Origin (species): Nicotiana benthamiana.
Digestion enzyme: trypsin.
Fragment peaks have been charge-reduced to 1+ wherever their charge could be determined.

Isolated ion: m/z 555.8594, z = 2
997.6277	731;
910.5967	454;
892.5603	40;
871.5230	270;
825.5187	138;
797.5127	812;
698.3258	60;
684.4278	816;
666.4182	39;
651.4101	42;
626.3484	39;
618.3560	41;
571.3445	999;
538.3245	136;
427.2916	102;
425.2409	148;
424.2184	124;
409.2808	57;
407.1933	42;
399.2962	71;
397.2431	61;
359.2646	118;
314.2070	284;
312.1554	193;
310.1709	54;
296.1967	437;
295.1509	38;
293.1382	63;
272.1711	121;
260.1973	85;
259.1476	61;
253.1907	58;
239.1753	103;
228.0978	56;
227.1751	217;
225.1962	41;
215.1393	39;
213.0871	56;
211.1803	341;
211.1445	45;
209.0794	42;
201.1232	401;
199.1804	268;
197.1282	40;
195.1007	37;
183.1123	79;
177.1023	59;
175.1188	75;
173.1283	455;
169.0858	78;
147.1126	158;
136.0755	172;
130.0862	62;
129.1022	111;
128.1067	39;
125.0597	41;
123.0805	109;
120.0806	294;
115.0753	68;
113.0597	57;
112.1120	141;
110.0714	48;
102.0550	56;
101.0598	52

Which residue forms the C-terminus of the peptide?
K = lysine.

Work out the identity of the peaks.
y1-H2O+ (129.1022), y1-NH3+ (130.0862), y1+ (147.1126), a2+ (173.1283), b2-H2O+ (183.1123), int LL-CO (199.1804), b2+ (201.1232), int LP (211.1445), int PD (213.0871), int LL (227.1751), y2+ (260.1973), b3-H2O+ (296.1967), int PDV (312.1554), b3+ (314.2070), y3+ (359.2646), a4+ (399.2962), b4-H2O+ (409.2808), int LPDV (425.2409), b4+ (427.2916), y5+ (571.3445), y6-H2O+ (666.4182), y6+ (684.4278), y7+ (797.5127), y8+ (910.5967), y9+ (997.6277)

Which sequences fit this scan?
ISLLLPDVLK 99%